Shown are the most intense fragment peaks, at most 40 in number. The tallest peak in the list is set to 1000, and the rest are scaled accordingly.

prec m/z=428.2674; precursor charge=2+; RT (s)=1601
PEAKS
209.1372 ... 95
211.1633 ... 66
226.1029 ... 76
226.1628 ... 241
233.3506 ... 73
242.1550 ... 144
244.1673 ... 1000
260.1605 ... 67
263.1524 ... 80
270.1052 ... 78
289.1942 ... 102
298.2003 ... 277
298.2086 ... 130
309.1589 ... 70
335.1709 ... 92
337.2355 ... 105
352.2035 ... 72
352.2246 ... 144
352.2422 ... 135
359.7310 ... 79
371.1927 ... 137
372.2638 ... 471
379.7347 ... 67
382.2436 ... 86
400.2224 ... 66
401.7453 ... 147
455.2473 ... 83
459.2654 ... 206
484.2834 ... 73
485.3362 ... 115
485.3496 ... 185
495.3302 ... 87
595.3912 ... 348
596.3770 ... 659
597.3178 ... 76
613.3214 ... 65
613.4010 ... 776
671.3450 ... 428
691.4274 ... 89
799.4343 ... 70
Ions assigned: 244.1673 y2 +PK; 372.2638 y3 +K; 485.3496 y4 +L; 613.4010 y5 +Q; 371.1927 b3 +EIQ; 484.2834 b4 +L; 596.3770 y5-NH3; 691.4274 b6-H2O
Suggested sequence: EIQLKPK
Posterior probability: 45%
Runners-up: ELQLKPK, 45%
These differ only by I and L, which have the same mass.
Observed mass: 854.520 Da

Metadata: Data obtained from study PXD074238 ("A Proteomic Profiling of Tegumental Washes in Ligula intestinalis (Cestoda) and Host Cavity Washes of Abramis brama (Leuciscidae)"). Sample conditions: extract: PBS wash with protease inhibitors. The proteins were cleaved with trypsin. For these measurements the instrument was timsTOF Pro.